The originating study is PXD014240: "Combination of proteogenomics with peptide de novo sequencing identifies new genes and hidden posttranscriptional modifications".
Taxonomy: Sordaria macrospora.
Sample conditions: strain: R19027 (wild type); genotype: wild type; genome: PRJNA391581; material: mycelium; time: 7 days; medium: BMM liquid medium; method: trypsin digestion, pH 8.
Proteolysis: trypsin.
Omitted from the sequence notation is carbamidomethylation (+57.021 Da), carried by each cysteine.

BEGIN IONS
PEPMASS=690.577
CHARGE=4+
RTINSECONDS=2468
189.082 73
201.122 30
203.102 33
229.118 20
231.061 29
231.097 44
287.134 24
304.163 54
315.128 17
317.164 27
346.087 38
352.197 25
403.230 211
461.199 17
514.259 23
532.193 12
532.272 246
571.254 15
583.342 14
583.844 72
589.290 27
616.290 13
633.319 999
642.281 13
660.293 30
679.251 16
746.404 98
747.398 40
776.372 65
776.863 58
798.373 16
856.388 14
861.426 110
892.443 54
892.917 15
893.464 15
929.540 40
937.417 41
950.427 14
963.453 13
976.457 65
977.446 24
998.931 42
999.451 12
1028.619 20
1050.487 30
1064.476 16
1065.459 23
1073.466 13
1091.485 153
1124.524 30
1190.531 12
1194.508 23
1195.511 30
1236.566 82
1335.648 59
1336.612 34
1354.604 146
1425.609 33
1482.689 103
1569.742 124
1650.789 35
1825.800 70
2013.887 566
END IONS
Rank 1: TSSNAQAPHRGEVFSVDDDITEVER
How sure: 0.99
PTMs: none; Backbone bonds with an ion: 13 of 24; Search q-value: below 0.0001; From protein: Calcium permease (SMACR_04124, A0A8S8ZGD2); Position in protein: 125-149; Order taken from the database: T1-A5, Q6-A7, P8-E12, F14-S15, E24-R25
Explained peaks: 633.319 [y5] | 2013.887 [b19] | 532.272 [y4] | 403.230 [y3] | 1091.485 [y9] | 1569.742 [b15] | 861.426 [y7] | 746.404 [y6] | 1236.566 [b12] | 976.457 [y8] | 776.372 [b15-H2O++] | 1335.648 [b13] | 776.863 [b15-NH3++] | 304.163 [y2] | 231.097 [int TE] | 998.931 [b19-NH3++] | 346.087 [int DDD] | 1650.789 [b16-H2O] | 203.102 [int TE-CO] | 660.293 [b7] | 201.122 [int EV-CO] | 231.061 [int DD] | 317.164 [y5++] | 287.134 [y2-NH3] | 514.259 [y4-H2O] | 229.118 [int EV] | 461.199 [b5] | 642.281 [b7-H2O] | 1073.466 [y9-H2O] | 616.290 [y5-NH3]